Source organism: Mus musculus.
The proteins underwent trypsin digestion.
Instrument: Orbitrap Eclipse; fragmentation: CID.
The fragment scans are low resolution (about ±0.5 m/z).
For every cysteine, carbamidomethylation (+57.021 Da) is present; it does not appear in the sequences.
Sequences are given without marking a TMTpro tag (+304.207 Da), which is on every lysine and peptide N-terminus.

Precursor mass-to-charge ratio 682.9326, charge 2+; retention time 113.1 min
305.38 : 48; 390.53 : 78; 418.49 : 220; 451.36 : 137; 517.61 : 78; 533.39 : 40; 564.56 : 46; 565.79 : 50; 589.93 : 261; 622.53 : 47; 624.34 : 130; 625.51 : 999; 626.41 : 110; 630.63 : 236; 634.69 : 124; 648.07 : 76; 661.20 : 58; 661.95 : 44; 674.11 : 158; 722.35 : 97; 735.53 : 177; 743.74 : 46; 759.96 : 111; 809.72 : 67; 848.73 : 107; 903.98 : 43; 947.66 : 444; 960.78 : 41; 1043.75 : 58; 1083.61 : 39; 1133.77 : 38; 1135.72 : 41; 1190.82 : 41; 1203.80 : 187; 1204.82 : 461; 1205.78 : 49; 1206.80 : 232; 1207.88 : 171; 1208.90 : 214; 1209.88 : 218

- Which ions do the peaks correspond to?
  305.38 (y2-17); 390.53 (a1); 418.49 (b1); 517.61 (b2); 622.53 (y5); 630.63 (b3); 674.11 (precursor-18^2+); 735.53 (y6); 743.74 (b4); 848.73 (y7); 947.66 (y8); 1043.75 (b7); 1190.82 (b8)

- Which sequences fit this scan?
  IVLLTQAFR (confidence 0.99)

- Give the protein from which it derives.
  Glutaminase kidney isoform, mitochondrial (Gls, D3Z7P3), residues 213 to 221; number of other genes with the same peptide: 1.

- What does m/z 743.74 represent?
  The peak at m/z 743.74 is the ion b4, which here means the first 4 residues (IVLL), charge 1+.

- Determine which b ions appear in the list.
  b1, b2, b3, b4, b7 and b8.

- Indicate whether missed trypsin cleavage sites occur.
  There are none.